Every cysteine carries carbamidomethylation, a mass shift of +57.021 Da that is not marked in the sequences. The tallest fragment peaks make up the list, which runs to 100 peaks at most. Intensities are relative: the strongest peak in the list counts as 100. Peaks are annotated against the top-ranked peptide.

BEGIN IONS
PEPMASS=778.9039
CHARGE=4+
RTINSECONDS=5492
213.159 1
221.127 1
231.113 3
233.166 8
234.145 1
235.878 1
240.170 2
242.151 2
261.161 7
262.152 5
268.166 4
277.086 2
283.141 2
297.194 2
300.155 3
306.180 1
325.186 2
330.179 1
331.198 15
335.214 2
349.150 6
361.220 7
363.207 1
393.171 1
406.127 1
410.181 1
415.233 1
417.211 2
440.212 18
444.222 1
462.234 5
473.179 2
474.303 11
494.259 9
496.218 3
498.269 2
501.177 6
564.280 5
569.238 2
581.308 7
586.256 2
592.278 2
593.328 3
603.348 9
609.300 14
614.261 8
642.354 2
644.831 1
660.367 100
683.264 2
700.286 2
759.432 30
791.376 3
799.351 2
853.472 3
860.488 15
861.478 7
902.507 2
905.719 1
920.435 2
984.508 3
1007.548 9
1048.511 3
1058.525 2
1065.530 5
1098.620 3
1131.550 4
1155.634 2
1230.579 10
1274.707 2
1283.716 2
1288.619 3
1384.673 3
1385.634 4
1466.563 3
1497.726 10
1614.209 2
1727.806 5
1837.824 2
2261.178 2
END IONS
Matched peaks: 262.152 y2+, 361.220 y3+, 474.303 y4+, 603.348 y5+, 660.367 y6+, 759.432 y7+, 860.488 y8+, 1007.548 y9+, 1274.707 y12+, 984.508 y19++, 261.161 b2+, 462.234 b4+, 609.300 b5+, 1048.511 b10+, 642.354 y6-H2O+, 330.179 b3-H2O+, 444.222 b4-H2O+, 592.278 b5-NH3+, 233.166 a2+, 581.308 a5+, 213.159 LV internal, 268.166 PGI internal, 283.141 PAN internal, 300.155 GEL internal, 325.186 PGGL internal, 349.150 FSN internal, 415.233 PGIF internal, 440.212 PGGLD internal, 496.218 FSNF internal
Sequence: LFSNFPGGLDPANVNHGTPGIFTVGELVSR [probable]
Formula: C141H214N38O42
Explained intensity: 64%
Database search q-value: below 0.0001
Taxon: Sordaria macrospora
Precursor neutral mass: 3111.586 Da

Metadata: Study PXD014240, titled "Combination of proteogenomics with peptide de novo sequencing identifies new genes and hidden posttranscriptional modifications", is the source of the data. Sample origin: Sordaria macrospora. Recorded for this sample: strain: R19027 (wild type); genotype: wild type; genome: PRJNA391581; material: mycelium; time: 7 days; medium: BMM liquid medium; method: trypsin digestion, pH 8. For digestion, trypsin was used.